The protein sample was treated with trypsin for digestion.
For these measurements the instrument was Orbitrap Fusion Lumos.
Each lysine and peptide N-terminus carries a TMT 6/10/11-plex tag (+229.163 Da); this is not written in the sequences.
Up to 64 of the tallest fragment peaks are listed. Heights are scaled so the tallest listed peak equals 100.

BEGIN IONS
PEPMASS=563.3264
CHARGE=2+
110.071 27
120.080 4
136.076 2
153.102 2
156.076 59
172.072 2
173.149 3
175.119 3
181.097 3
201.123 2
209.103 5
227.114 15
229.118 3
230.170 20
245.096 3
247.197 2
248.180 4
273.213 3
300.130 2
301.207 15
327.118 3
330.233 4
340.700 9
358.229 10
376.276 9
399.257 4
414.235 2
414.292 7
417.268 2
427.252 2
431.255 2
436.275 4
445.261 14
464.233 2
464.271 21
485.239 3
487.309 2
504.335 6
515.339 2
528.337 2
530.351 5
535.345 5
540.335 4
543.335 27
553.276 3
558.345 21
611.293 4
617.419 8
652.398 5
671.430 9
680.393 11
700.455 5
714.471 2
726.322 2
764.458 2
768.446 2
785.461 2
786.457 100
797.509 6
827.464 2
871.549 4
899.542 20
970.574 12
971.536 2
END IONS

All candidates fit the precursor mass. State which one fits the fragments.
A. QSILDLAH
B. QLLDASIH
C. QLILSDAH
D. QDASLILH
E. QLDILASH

QSILDLAH, choice A.

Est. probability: 99%
Fragment annotation: 110.071 -> imm. H, 156.076 -> y1, 201.123 -> internal SI, 209.103 -> y2-H2O, 227.114 -> y2, 229.118 -> internal LD, 230.170 -> tag ion, 330.233 -> a1, 358.229 -> b1, 417.268 -> a2, 427.252 -> b2-H2O, 445.261 -> b2, 530.351 -> a3, 540.335 -> b3-H2O, 558.345 -> b3, 671.430 -> b4, 768.446 -> b5-H2O, 786.457 -> b5, 871.549 -> a6, 899.542 -> b6, 970.574 -> b7